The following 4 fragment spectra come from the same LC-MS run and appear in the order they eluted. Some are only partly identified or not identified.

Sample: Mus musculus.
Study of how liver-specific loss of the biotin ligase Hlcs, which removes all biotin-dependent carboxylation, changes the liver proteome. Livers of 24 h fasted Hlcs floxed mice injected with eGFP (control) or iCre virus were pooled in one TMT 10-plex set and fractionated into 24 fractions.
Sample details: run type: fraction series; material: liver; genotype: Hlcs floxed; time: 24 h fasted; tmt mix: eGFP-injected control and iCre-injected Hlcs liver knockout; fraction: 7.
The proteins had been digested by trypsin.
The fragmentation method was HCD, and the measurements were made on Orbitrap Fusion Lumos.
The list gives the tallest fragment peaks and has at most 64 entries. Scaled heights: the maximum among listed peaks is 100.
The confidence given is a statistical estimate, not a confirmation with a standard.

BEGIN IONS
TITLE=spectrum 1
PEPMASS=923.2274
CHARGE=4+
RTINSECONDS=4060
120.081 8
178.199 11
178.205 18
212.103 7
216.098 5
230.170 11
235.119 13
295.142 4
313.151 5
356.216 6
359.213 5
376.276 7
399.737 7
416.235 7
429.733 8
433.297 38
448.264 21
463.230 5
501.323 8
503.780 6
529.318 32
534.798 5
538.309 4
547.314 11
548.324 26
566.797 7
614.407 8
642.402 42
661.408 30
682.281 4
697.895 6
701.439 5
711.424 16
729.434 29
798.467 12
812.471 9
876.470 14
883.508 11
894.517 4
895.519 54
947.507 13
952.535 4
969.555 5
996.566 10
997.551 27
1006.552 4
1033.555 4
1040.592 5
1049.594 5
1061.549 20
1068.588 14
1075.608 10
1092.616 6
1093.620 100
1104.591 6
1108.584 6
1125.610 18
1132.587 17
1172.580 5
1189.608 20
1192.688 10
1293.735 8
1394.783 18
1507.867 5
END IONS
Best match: (tmt)-EGLLSM(ox)ANAGPNTN(deam)GSQFFITTVPTPHLDGK(tmt) (0.75) or (tmt)-EGLLSM(ox)ANAGPN(deam)TNGSQFFITTVPTPHLDGK(tmt) (0.10) or none of these (0.15)
Marked peaks for the leading candidate: 1093.620 is y8, 895.519 is y6, 642.402 is b4, 433.297 is y2, 529.318 is b3, 661.408 is y4, 729.434 is b5, 997.551 is b8-64, 548.324 is y3, 448.264 is y6^2, 1189.608 is b10, 1061.549 is b8, 1125.610 is b10-64, 1394.783 is y11, 1132.587 is b9, 711.424 is b5-18, 1068.588 is b9-64, 876.470 is b6, 947.507 is b7, 235.119 is int. PH, 798.467 is y5, 230.170 is cleaved tag, 547.314 is y8^2, 883.508 is b7-64, 996.566 is y7, 1192.688 is y9, 1075.608 is y8-18, 812.471 is b6-64, 120.081 is imm(F), 501.323 is a3, 1293.735 is y10, 614.407 is a4, 376.276 is y1, 212.103 is int. PN, 416.235 is b2, 399.737 is y5^2, 1104.591 is a9, 697.895 is y11^2, 216.098 is int. NT, 1172.580 is b10-17, 1507.867 is y12, 359.213 is b1, 701.439 is a5, 313.151 is int. PNT, 463.230 is int. PHLD, 538.309 is y8-18^2, 1033.555 is a8, 295.142 is int. FF

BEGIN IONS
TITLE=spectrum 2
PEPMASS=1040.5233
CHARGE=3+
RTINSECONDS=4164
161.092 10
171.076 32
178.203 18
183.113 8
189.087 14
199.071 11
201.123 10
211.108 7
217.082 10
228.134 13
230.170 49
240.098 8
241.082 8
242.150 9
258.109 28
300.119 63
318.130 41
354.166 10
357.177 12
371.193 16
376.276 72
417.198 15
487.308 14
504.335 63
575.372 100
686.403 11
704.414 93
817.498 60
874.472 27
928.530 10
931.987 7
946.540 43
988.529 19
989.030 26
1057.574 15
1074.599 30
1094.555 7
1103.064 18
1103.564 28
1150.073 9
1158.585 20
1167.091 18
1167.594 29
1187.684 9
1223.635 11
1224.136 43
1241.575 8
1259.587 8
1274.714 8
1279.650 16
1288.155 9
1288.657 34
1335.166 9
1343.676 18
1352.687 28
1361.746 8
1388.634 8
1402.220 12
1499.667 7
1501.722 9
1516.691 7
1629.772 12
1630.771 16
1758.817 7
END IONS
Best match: TSEVQELQNDLDRETSSLQELEAQK(tmt) (0.99)
Mass error: +0.4 ppm
Cleavages seen: 20 of 24
Residues the ladder does not order: T1-S2, N9-D10, R13-T15
Marked peaks: 575.372 is y3, 704.414 is y4, 376.276 is y1, 300.119 is b3-18, 504.335 is y2, 817.498 is y5, 230.170 is cleaved tag, 946.540 is y6, 318.130 is b3, 171.076 is b2-18, 1074.599 is y7, 1167.594 is y18^2 isotope, 1103.564 is y17^2 isotope, 258.109 is int. QE, 874.472 is y13^2, 989.030 is y15^2 isotope, 1158.585 is y18-17^2, 988.529 is y15^2, 1167.091 is y18^2, 1343.676 is y21-17^2, 1103.064 is y17^2, 371.193 is int. QEL, 1279.650 is y20-17^2, 417.198 is b4, 1057.574 is y7-17, 487.308 is y2-17, 189.087 is b2, 228.134 is int. VQ, 357.177 is int. EVQ, 686.403 is y4-18, 1223.635 is y19^2, 199.071 is int. SE-18, 928.530 is y6-18, 201.123 is int. SL, 217.082 is int. SE, 161.092 is a2, 242.150 is int. LQ, 1288.155 is y20^2, 1187.684 is y8, 1274.714 is y9, 183.113 is int. SL-18, 1361.746 is y10, 240.098 is int. QE-18, 1094.555 is y17-17^2, 931.987 is y14^2, 1758.817 is b15

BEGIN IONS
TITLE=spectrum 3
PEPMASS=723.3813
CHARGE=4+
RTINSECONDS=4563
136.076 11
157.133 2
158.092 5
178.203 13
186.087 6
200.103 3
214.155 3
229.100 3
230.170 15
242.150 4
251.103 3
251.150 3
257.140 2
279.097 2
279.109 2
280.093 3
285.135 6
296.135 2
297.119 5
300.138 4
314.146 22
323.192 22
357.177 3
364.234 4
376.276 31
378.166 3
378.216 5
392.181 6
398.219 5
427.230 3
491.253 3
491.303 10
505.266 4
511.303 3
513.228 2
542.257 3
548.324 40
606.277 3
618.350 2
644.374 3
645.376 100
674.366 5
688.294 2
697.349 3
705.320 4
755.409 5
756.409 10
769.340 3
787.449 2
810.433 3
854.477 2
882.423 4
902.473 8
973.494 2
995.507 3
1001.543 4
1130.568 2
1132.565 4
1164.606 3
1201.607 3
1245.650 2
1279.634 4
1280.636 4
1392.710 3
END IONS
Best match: NAQLDYVDLYIIHFPMALQPGDK(tmt) (0.90)
Mass error: +0.8 ppm
Cleavages seen: 9 of 22
Residues the ladder does not order: N1-A2, V7-Q19
Marked peaks: 645.376 is y4, 548.324 is y3, 376.276 is y1, 314.146 is b3, 323.192 is y4^2, 230.170 is cleaved tag, 136.076 is imm(Y), 756.409 is y5-17, 491.303 is y2, 902.473 is y21^3, 392.181 is int. LDY, 186.087 is b2, 285.135 is int. HF, 378.216 is y5-18^2, 158.092 is a2, 398.219 is int. IHF, 297.119 is b3-17, 300.138 is int. PMA, 364.234 is int. IIH, 505.266 is int. DLYI, 242.150 is int. QL, 705.320 is b6, 251.103 is int. DY-28, 427.230 is b4, 542.257 is b5, 378.166 is int. DYV, 357.177 is int. QLD, 511.303 is int. IIHF, 214.155 is int. QL-28, 229.100 is int. PM, 491.253 is int. LDYV, 251.150 is int. IH, 200.103 is int. AQ, 513.228 is int. HFPM, 257.140 is int. HF-28, 688.294 is b6-17, 296.135 is b3-18, 279.097 is int. DY

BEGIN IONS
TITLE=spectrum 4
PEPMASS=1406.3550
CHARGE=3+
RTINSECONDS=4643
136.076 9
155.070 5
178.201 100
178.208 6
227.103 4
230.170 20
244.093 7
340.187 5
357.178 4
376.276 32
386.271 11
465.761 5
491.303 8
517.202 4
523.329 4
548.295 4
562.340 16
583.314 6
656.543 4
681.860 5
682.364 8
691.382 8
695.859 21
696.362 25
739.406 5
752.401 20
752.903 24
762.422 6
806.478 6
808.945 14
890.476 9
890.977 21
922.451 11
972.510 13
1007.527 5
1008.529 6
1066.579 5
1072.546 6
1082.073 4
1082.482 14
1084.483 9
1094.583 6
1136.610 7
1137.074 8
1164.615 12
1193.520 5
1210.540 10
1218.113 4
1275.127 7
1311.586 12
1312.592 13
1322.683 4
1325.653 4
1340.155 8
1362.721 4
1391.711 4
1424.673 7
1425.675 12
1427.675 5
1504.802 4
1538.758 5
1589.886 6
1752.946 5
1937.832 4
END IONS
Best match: (tmt)-RHPYFYAPELLYYAEQYNEILTQC(cam)C(cam)AEADK(tmt) as its M+3 isotope (0.85) or (tmt)-RHPYFYAPELLYYAEQYN(deam)EILTQC(cam)C(cam)AEADK(tmt) as its M+2 isotope (0.05)
The extra dalton could be deamidation or an isotope peak.
Cleavages seen: 19 of 29
Residues the ladder does not order: P3-F5, Y6-A7, P8-E9, Y13-A14, E15-I20
Marked peaks for the leading candidate: 376.276 is y1, 696.362 is b9^2 isotope, 752.903 is b10^2 isotope, 890.977 is b12^2 isotope, 695.859 is b9^2, 752.401 is b10^2, 230.170 is cleaved tag, 562.340 is y3, 808.945 is b11^2, 1082.482 is y7, 1312.592 is y9 isotope, 1311.586 is y9, 1425.675 is y10 isotope, 1164.615 is b7, 386.271 is b1, 922.451 is y6, 1210.540 is y8, 136.076 is imm(Y), 890.476 is b12^2, 691.382 is y4, 491.303 is y2, 1424.673 is y10, 762.422 is y5, 1193.520 is y8-17, 340.187 is int. PEL, 1007.527 is b14^2, 465.761 is b5^2, 523.329 is b2, 357.178 is int. NEI